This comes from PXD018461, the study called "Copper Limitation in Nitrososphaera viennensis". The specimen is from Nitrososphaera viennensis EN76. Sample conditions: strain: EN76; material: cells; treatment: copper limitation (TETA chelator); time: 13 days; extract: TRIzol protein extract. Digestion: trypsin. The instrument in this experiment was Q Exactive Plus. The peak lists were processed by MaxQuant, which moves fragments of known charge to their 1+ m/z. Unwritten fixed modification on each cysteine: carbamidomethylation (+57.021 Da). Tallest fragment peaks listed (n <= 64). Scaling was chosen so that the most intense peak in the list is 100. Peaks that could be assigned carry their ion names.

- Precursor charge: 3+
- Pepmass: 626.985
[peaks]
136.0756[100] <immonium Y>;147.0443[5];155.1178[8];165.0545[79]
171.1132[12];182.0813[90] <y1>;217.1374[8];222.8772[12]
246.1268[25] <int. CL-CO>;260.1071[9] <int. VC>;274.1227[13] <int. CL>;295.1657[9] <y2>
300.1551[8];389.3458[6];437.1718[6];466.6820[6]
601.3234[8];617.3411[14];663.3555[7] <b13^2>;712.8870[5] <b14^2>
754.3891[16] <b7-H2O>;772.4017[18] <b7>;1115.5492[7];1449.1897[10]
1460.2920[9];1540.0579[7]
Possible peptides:
1) LSSLHSFPDGGKVVCLY [90%]
Modified residues: only the fixed ones
Formula: C85H131N21O25S
Monoisotopic mass: 1877.9346 Da
Bonds covered: 5 of 16
Protein: Putative CRISPR-associated protein Cas5d (cas5-1, A0A060HR59)
Position in protein: 231-247
Organism: Nitrososphaera viennensis